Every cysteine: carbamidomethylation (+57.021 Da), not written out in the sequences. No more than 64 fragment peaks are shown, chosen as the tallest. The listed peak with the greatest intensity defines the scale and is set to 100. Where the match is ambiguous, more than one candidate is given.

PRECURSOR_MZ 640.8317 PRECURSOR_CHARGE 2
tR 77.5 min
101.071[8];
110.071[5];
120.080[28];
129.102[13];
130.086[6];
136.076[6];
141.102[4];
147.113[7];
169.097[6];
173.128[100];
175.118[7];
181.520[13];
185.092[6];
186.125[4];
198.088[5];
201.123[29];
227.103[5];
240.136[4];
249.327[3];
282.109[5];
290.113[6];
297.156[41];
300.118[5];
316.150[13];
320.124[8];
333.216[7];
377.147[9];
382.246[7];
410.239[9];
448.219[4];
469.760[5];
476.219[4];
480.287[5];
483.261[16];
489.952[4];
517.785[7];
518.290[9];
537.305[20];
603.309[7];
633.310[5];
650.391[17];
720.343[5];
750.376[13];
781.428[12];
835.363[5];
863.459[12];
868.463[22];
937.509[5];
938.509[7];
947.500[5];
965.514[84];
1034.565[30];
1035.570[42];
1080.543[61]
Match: TVDPSMLGFSVK (near certain, 99%)
Mods: none
Precursor mass error: +0.5 ppm
Explained intensity: 60%
Backbone bonds with an ion: 9 of 11
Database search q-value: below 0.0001
Source protein: GYF domain-containing protein (TGME49_298610, A0A125YK80)
Protein positions: 2306-2317
Species: Toxoplasma gondii
Observed mass: 1279.649 Da
Residues whose order the peaks leave open: T1-V2, S10-V11
Peak annotations:
* 173.128 = a2+
* 965.514 = y9+
* 1080.543 = y10+
* 201.123 = b2+
* 120.080 = F immonium
* 868.463 = y8+
* 537.305 = y5+
* 650.391 = y6+
* 483.261 = y9++
* 316.150 = b3+
* 129.102 = y1-H2O+
* 781.428 = y7+
* 333.216 = y3+
* 147.113 = y1+
* 185.092 = internal-PS
* 130.086 = y1-NH3+
* 633.310 = internal-PSMLGF
* 282.109 = internal-DPS-H2O
* 300.118 = internal-DPS
* 480.287 = y4+
* 947.500 = y9-H2O+
Likely co-fragmented peptide: DGFGVPAQIPPEVSQHIK, 3+, precursor 640.34. Ions: b3+ 320.124, b4+ 377.147, b5+ 476.219, y8+ 937.509, y9+ 1034.565

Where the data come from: The sample analysed here came from Toxoplasma gondii ME49. Recorded for this sample: strain: ME49; extract: in-gel tryptic digest. For digestion, trypsin was used. The instrument in this experiment was Orbitrap Eclipse.